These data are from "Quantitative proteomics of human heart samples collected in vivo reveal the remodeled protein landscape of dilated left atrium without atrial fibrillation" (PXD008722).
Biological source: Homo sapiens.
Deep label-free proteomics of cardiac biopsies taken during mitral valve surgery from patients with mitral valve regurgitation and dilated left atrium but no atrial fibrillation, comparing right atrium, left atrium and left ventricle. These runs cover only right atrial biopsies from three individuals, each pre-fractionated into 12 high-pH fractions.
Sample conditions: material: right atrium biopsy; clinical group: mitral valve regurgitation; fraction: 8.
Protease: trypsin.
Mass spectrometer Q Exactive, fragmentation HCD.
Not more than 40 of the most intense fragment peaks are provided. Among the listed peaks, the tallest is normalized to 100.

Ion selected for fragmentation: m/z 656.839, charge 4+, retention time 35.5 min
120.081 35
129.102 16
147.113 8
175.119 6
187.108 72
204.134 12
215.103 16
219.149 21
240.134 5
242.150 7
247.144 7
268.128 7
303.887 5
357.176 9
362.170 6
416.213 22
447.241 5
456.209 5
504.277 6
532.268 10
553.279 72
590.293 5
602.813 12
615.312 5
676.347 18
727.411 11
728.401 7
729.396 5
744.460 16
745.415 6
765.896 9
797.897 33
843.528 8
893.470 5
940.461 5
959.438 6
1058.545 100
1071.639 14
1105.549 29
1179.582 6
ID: QKEVFLPSTPGLGM[Oxidation]HVEVKDPDGK, possible
Neutral mass: 2623.327 Da
Annotation:
120.081 35 b2-H2O++
129.102 16 y1-H2O
147.113 8 y1
175.119 6 ?
187.108 72 y2-NH3
204.134 12 y2
215.103 16 ?
219.149 21 int VF-CO
240.134 5 b2-NH3
242.150 7 ?
247.144 7 int VF
268.128 7 ?
303.887 5 ?
357.176 9 ?
362.170 6 ?
416.213 22 y4
447.241 5 ?
456.209 5 int KDPD
504.277 6 int KEVF
532.268 10 y15+++
553.279 72 y10-H2O++
590.293 5 ?
602.813 12 ?
615.312 5 b5-NH3
676.347 18 ?
727.411 11 b6-H2O
728.401 7 b6-NH3
729.396 5 ?
744.460 16 ?
745.415 6 ?
765.896 9 y15-CH4SO++
797.897 33 y15++
843.528 8 ?
893.470 5 ?
940.461 5 y18++
959.438 6 ?
1058.545 100 ?
1071.639 14 ?
1105.549 29 ?
1179.582 6 ?